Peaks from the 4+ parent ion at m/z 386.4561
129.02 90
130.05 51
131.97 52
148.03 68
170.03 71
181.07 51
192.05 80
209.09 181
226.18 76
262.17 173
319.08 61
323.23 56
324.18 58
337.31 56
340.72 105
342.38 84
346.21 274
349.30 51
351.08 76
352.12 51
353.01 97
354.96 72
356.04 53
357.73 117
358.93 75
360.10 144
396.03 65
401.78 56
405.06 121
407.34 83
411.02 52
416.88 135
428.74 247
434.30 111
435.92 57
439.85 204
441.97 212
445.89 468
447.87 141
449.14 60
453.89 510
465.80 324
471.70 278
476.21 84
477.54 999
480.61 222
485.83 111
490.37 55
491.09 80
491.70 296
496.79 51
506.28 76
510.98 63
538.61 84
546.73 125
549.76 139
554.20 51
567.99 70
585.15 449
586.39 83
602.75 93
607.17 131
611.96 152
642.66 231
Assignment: AHDKAQRFVDDKL, very high
Formula: C67H107N21O21
Precursor error: +0.2 ppm
Intensity explained: 33%
Backbone bonds with an ion: 8 of 12
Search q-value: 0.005
Measured neutral mass: 1541.795 Da
Fragment ions: 131.97 y1; 490.37 y4; 510.98 y8²⁺; 445.89 y11³⁺; 209.09 b2; 324.18 b3; 262.17 b5²⁺; 477.54 b8²⁺; 585.15 b10²⁺; 642.66 b11²⁺; 434.30 b4-H2O; 506.28 b5-NH3; 181.07 a2

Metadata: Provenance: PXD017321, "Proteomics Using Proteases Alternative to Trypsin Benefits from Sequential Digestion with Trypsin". Organism: Schizosaccharomyces pombe OY26. The mass spectrometer used was LTQ Orbitrap Elite, with CID as the fragmentation method. Fragment m/z values are accurate only to about 0.5.